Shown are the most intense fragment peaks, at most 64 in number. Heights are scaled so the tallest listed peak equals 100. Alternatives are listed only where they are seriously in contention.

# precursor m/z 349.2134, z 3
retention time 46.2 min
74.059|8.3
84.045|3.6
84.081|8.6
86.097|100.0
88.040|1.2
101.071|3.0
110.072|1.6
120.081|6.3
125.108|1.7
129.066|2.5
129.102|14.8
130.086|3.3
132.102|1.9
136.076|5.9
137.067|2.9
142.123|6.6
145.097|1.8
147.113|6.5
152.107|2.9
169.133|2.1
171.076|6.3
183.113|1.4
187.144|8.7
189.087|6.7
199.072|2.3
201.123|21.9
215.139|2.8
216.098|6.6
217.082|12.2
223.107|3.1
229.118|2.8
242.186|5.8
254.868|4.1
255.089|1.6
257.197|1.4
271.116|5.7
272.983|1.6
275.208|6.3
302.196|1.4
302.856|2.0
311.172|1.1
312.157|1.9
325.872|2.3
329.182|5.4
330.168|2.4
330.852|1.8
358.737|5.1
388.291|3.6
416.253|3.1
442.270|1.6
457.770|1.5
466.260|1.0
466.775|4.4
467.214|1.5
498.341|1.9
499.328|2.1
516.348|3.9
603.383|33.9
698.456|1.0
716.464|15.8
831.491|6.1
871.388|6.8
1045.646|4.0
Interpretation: LTDLSQLKK
P(correct): 0.98
Next best: none found
Modified residues: none
Elemental formula: C46H84N12O15
Monoisotopic mass: 1044.6179 Da
Intensity explained: 80%
Bond coverage: 8 of 8
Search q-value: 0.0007
Source protein: Glycogen phosphorylase, brain form (PYGB, P11216)
Position in protein: 513-521
Observed mass: 1044.618 Da
Residues the ladder does not order: none
Peaks accounted for:
74.059|8.3 "y1++"
84.045|3.6 "imm. Q-NH3"
84.081|8.6 "imm. K-NH3"
86.097|100.0 "imm. L/I"
88.040|1.2 "imm. D"
101.071|3.0 "imm. Q"
110.072|1.6 "unknown"
120.081|6.3 "unknown"
125.108|1.7 "unknown"
129.066|2.5 "unknown"
129.102|14.8 "y1-H2O"
130.086|3.3 "y1-NH3"
132.102|1.9 "unknown"
136.076|5.9 "unknown"
137.067|2.9 "unknown"
142.123|6.6 "unknown"
145.097|1.8 "unknown"
147.113|6.5 "y1"
152.107|2.9 "unknown"
169.133|2.1 "unknown"
171.076|6.3 "unknown"
183.113|1.4 "internal LS-H2O"
187.144|8.7 "a2"
189.087|6.7 "internal TD-CO"
199.072|2.3 "internal TD-H2O"
201.123|21.9 "internal LS"
215.139|2.8 "b2"
216.098|6.6 "internal SQ"
217.082|12.2 "internal TD"
223.107|3.1 "unknown"
229.118|2.8 "internal DL"
242.186|5.8 "internal LK"
254.868|4.1 "unknown"
255.089|1.6 "unknown"
257.197|1.4 "y2-H2O"
271.116|5.7 "unknown"
272.983|1.6 "unknown"
275.208|6.3 "y2"
302.196|1.4 "y5++"
302.856|2.0 "unknown"
311.172|1.1 "internal LSQ-H2O"
312.157|1.9 "b3-H2O"
325.872|2.3 "unknown"
329.182|5.4 "internal LSQ"
330.168|2.4 "b3"
330.852|1.8 "unknown"
358.737|5.1 "y6++"
388.291|3.6 "y3"
416.253|3.1 "y7++"
442.270|1.6 "unknown"
457.770|1.5 "y8-H2O++"
466.260|1.0 "unknown"
466.775|4.4 "y8++"
467.214|1.5 "unknown"
498.341|1.9 "y4-H2O"
499.328|2.1 "y4-NH3"
516.348|3.9 "y4"
603.383|33.9 "y5"
698.456|1.0 "y6-H2O"
716.464|15.8 "y6"
831.491|6.1 "y7"
871.388|6.8 "unknown"
1045.646|4.0 "unknown"

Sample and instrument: The analysed material came from Homo sapiens. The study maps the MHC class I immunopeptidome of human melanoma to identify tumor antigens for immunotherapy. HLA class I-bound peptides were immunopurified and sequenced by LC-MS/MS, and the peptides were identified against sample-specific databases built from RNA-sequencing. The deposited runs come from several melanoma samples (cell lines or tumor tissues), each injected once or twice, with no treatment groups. Conditions of this sample: extract: MHC class I immunoprecipitated peptides. Proteolytic digestion was not part of the sample preparation. The spectra were recorded on orbitrap.